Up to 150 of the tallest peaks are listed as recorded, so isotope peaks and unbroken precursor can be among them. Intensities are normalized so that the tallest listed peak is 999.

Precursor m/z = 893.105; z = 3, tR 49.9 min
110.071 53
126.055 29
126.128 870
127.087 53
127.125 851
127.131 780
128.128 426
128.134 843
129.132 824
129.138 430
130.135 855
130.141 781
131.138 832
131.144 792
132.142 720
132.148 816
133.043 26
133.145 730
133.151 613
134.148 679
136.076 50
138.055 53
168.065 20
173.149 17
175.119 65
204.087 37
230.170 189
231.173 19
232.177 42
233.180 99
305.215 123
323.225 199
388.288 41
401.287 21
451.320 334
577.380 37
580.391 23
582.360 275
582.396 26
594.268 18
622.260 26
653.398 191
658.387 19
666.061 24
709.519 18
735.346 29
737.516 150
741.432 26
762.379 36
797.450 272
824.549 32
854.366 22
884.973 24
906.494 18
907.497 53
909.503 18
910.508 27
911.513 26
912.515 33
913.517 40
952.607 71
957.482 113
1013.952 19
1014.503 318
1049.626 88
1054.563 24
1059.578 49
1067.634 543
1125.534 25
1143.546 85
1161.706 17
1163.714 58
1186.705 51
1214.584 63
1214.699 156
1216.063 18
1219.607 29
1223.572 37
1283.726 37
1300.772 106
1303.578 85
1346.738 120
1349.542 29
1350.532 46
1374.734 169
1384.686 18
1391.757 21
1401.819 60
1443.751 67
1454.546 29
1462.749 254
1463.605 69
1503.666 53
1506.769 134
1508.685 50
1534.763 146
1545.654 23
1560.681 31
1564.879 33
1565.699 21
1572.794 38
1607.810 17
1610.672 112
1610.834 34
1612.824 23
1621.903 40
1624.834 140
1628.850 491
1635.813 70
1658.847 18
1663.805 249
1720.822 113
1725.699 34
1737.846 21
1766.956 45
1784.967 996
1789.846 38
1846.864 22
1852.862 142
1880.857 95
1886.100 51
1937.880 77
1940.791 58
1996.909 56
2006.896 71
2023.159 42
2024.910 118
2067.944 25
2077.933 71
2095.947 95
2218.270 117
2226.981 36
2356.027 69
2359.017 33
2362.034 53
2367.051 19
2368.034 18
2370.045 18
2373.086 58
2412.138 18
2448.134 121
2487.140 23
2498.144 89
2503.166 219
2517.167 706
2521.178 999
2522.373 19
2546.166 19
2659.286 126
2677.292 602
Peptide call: [+304.2071]-K[+304.2071]SQDFC[+57.0215]C[+57.0215]EGC[+57.0215]GSAMK[+304.2071] - confident, 99%
PTMs: a TMTpro tag on the N-terminus, a TMTpro tag on K1, carbamidomethylation on C6, carbamidomethylation on C7, carbamidomethylation on C10 and a TMTpro tag on K15
Molecular formula: C92[13C]21H184N24[15N]6O35S4
Theoretical neutral mass: 2676.2950 Da
Bonds covered: 14 of 14
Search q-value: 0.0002
Protein match: Ubiquitin-conjugating enzyme E2, J1 (Ube2j1, A0A8I6A9S4)
Residues: 143-157
Taxon: Rattus norvegicus
Neutral mass: 2676.293 Da
Ions assigned: 126.128 [reporter ion] | 127.125 [reporter ion] | 127.131 [reporter ion] | 128.128 [reporter ion] | 128.134 [reporter ion] | 129.132 [reporter ion] | 129.138 [reporter ion] | 130.135 [reporter ion] | 130.141 [reporter ion] | 131.138 [reporter ion] | 131.144 [reporter ion] | 132.142 [reporter ion] | 132.148 [reporter ion] | 133.043 [imm. C(cam)] | 133.145 [reporter ion] | 133.151 [reporter ion] | 134.148 [reporter ion] | 305.215 [whole tag] | 451.320 [y1] | 582.360 [y2] | 653.398 [y3] | 709.519 [a1] | 737.516 [b1] | 797.450 [y5] | 824.549 [b2] | 952.607 [b3] | 957.482 [y6] | 1014.503 [y7] | 1049.626 [b4-H2O] | 1067.634 [b4] | 1125.534 [y8-H2O] | 1143.546 [y8] | 1186.705 [a5] | 1214.699 [b5] | 1303.578 [y9] | 1346.738 [a6] | 1374.734 [b6] | 1463.605 [y10] | 1506.769 [a7] | 1534.763 [b7] | 1610.672 [y11] | 1635.813 [a8] | 1663.805 [b8] | 1720.822 [b9] | 1725.699 [y12] | 1852.862 [a10] | 1880.857 [b10] | 1937.880 [b11] | 1940.791 [y14] | 1996.909 [a12] | 2006.896 [b12-H2O] | 2024.910 [b12] | 2067.944 [a13] | 2077.933 [b13-H2O] | 2095.947 [b13] | 2226.981 [b14] | 2677.292 [prec]

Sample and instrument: The sample analysed here came from Rattus norvegicus. The sample: material: hippocampus; time: young adult (8 weeks old at start); tmt mix: ethanol gavage and water gavage rats; fraction: 6. Proteolysis: trypsin. The spectra were recorded on Q Exactive HF.